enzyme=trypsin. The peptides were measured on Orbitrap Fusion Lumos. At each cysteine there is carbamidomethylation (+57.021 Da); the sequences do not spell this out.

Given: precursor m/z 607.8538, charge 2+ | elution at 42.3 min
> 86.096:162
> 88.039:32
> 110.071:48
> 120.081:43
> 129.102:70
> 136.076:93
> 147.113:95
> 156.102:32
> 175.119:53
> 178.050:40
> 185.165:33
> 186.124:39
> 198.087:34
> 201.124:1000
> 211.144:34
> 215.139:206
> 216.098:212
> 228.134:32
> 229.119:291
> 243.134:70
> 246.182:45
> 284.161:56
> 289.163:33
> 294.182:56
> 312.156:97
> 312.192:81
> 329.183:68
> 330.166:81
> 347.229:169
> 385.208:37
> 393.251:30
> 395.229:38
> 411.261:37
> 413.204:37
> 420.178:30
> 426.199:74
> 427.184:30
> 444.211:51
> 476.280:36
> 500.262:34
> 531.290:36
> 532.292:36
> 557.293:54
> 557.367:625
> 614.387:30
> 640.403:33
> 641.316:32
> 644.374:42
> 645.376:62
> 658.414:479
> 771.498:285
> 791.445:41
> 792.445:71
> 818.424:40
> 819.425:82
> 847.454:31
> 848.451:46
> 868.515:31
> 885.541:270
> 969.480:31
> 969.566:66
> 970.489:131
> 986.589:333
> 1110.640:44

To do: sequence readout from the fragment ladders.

For precursor m/z 607.8538 and charge 2+: neutral mass 1213.693 Da.

y ladder (C-terminus first), start = water + proton (19.018):
y1 147.113: +128.095 = K
y2 246.182: +99.069 = V
y3 347.229: +101.047 = T
y5 557.367: +210.138 = tentatively L/I + P, order unknown
y6 658.414: +101.047 = T
y7 771.498: +113.084 = L/I
y8 885.541: +114.043 = N
y9 986.589: +101.048 = T
The gap from the last y ion to the whole peptide (MH+) is 228.11, which corresponds to tentatively D + L/I, or E + V, or M + P, order unknown

b-ion series, N-terminus onward, starting at 1.007 (a proton):
b2 229.119: +228.112 = tentatively D + L/I, or E + V, or M + P, order unknown
b3 330.166: +101.047 = T
b4 444.211: +114.045 = N
b5 557.293: +113.082 = L/I

Reading, N- to C-terminus: <228.112>TNLT<210.138>TVK (unresolved stretches are given as masses). Leu and Ile weigh the same, so both are written L.

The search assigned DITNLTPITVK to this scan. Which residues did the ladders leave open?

DI weighs 228.111, for the gap of 228.112.
PI weighs 210.137, for the gap of 210.138.
Calculated mass 1213.692 Da; observed 1213.693 Da.

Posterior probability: 95%
Ion assignments:
imm L/I: 86.096
a1: 88.039
y1-H2O: 129.102
y1: 147.113
int TN-H2O: 198.087
a2: 201.124
int PI: 211.144
int IT: 215.139
int TN: 216.098
int NL: 228.134
b2: 229.119
y2: 246.182
int LTP-H2O: 294.182
b3-H2O: 312.156
int LTP: 312.192
int ITN: 329.183
b3: 330.166
y3: 347.229
int PITV: 411.261
b4-H2O: 426.199
b4-NH3: 427.184
b4: 444.211
b5: 557.293
y5: 557.367
y6-H2O: 640.403
b6-NH3: 641.316
y6: 658.414
y7: 771.498
y8-NH3: 868.515
y8: 885.541
y9-NH3: 969.566
y9: 986.589